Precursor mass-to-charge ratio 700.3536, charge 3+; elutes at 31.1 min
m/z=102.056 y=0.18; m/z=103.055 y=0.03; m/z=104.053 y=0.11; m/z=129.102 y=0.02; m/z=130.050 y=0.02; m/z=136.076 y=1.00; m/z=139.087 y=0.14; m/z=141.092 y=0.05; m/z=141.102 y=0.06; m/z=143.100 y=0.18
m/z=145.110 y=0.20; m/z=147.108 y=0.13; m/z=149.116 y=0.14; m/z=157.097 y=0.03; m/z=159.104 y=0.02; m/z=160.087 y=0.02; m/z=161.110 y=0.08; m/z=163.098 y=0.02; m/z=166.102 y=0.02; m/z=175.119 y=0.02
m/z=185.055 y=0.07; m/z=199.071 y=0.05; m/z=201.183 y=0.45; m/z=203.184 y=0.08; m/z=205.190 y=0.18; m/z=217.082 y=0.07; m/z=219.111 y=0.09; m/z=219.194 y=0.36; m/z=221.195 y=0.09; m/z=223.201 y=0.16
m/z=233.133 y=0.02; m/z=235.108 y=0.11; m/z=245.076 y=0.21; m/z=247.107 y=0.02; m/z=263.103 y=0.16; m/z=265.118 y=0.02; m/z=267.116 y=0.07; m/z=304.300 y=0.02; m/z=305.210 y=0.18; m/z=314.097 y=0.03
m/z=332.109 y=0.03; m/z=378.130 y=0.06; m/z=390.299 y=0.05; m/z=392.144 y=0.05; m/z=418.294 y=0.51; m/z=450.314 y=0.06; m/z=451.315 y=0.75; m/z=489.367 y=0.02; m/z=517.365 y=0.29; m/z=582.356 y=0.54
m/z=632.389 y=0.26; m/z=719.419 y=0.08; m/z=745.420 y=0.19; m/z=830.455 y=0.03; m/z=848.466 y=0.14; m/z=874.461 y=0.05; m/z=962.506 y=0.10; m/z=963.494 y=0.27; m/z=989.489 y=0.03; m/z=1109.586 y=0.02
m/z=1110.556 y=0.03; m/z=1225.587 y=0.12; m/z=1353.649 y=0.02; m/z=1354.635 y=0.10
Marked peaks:
102.056: Imm-E
104.053: Imm-M
136.076: Imm-Y
199.071: internal-SE-H2O
217.082: internal-SE
235.108: internal-FD-CO
245.076: internal-DE
263.103: internal-FD
305.210: cleaved tag
314.097: internal-DSE-H2O
332.109: internal-DSE
390.299: a(1)
392.144: internal-FDE
418.294: b(1)
451.315: y(1)
489.367: a(2)
517.365: b(2)
582.356: y(2)
632.389: b(3)
719.419: b(4)
745.420: y(3)
830.455: b(5)-H2O
848.466: b(5)
874.461: y(4)
962.506: b(6)
989.489: y(5)
1109.586: b(7)
1353.649: b(9)
Proposed peptide: [iTRAQ8plex]-LVDSENFDEYMK[iTRAQ8plex] at M+1, high, 90%
Chemical formula: C79[13C]14H144N20[15N]2O30S
Matched intensity: 60%
Measured neutral mass: 2098.039 Da (M+1 peak)
Residues the ladder does not order: none

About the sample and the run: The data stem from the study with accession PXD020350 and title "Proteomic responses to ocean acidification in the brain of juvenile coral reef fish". The sample comes from Acanthochromis polyacanthus. Sample conditions: material: whole brain; time: juvenile, 5 weeks old; extract: protein, tryptic peptides, SCX fractionated; mixed channels: control and elevated CO2 (short-term, long-term, inter-generational) for sensitive and tolerant parental phenotypes. The enzyme used for digestion was trypsin. Instrument for these spectra: Q Exactive HF.